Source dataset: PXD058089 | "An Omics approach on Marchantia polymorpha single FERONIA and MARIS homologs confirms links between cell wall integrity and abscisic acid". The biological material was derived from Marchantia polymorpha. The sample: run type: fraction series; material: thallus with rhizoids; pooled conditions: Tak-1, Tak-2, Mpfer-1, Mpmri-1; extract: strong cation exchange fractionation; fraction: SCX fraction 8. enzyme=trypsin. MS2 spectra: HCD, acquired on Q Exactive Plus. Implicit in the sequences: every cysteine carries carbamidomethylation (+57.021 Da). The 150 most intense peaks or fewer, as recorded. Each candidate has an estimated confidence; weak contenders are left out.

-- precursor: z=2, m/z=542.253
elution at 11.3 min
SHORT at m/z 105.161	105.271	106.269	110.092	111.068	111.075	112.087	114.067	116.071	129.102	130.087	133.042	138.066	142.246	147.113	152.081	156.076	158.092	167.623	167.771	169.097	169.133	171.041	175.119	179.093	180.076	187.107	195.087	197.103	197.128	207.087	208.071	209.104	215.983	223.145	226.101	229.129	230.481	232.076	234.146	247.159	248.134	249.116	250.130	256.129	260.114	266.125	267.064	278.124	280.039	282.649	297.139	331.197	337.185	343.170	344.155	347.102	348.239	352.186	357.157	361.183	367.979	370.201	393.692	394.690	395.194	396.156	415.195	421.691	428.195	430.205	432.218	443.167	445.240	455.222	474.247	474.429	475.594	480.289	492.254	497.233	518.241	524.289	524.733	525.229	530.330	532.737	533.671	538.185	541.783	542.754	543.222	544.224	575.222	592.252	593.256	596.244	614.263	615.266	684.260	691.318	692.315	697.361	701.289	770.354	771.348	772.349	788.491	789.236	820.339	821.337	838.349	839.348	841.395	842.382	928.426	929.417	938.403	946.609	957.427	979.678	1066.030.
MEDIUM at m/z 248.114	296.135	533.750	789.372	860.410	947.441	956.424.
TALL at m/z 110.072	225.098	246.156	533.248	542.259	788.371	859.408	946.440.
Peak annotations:
175.119 → y1
246.156 → y2
361.183 → y3
432.218 → y4
592.252 → y5
691.318 → y6
788.371 → y7
394.690 → y7^2+
859.408 → y8
430.205 → y8^2+
946.440 → y9
225.098 → b2
296.135 → b3
492.254 → b5
838.349 → b8
158.092 → y1-NH3
229.129 → y2-NH3
343.170 → y3-H2O
344.155 → y3-NH3
415.195 → y4-NH3
575.222 → y5-NH3
770.354 → y7-H2O
771.348 → y7-NH3
841.395 → y8-H2O
842.382 → y8-NH3
421.691 → y8-NH3^2+
928.426 → y9-H2O
929.417 → y9-NH3
207.087 → b2-H2O
278.124 → b3-H2O
474.247 → b5-H2O
820.339 → b8-H2O
197.103 → a2
533.248 → p-H2O^2+
169.097 → internal AP
169.133 → internal PV-CO
197.128 → internal PV
232.076 → internal CA
256.129 → internal SAP
347.102 → internal CAD
357.157 → internal PVC
428.195 → internal APVC
543.222 → internal PVCAD
614.263 → internal PVCADA
110.072 → imm H
112.087 → imm R-NH3
133.042 → imm C(cam)
111.075 → imm H isotope
226.101 → b2 isotope
247.159 → y2 isotope
297.139 → b3 isotope
395.194 → y7^2+ isotope
533.750 → p-H2O^2+ isotope
544.224 → internal PVCAD isotope
593.256 → y5 isotope
615.266 → internal PVCADA isotope
772.349 → y7-NH3 isotope
789.372 → y7 isotope
821.337 → b8-H2O isotope
839.348 → b8 isotope
860.410 → y8 isotope
947.441 → y9 isotope
Suggested sequence: HSAPVCADAR
How sure: very high
Not ruled out: none close
Chemical formula: C43H70N16O15S
Explained intensity: 78%
Backbone bonds with an ion: 9 of 9
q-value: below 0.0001
Taxon: Marchantia polymorpha
Observed mass: 1082.491 Da